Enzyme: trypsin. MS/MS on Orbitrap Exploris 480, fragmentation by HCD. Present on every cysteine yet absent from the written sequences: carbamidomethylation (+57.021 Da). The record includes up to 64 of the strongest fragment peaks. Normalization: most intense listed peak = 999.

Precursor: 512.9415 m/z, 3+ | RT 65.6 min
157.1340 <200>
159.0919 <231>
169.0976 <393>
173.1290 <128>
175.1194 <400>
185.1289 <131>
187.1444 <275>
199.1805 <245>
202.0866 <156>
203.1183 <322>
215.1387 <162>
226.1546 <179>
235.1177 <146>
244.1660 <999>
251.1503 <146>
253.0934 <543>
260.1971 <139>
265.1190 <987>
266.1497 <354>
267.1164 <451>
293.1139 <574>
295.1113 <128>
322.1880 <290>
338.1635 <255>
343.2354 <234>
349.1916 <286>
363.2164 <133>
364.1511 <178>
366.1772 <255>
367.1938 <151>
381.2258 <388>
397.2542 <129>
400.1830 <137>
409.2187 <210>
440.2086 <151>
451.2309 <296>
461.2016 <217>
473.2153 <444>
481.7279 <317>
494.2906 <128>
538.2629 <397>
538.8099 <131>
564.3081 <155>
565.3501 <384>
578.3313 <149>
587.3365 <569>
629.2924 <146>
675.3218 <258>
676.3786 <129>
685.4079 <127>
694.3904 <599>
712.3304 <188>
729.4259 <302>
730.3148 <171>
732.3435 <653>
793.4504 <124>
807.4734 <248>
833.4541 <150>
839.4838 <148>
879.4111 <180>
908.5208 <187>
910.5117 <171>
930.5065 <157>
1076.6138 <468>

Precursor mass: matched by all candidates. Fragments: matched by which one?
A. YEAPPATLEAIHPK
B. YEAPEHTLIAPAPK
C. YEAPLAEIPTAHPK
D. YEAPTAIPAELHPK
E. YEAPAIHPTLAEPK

A fits best. Compare the matched b and y ions: 13 for A, 7 for B, 8 for C, 9 for D and 7 for E.

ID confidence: very strong, 99%
Peak annotations: 244.1660 y2; 381.2258 y3; 565.3501 y5; 694.3904 y6; 807.4734 y7; 908.5208 y8; 1076.6138 y10; 538.8099 y10++; 587.3365 y11++; 293.1139 b2; 364.1511 b3; 461.2016 b4; 629.2924 b6; 226.1546 y2-H2O; 363.2164 y3-H2O; 676.3786 y6-H2O; 578.3313 y11-H2O++; 712.3304 b7-H2O; 265.1190 a2; 266.1497 internal APP; 322.1880 internal AIH; 451.2309 internal EAIH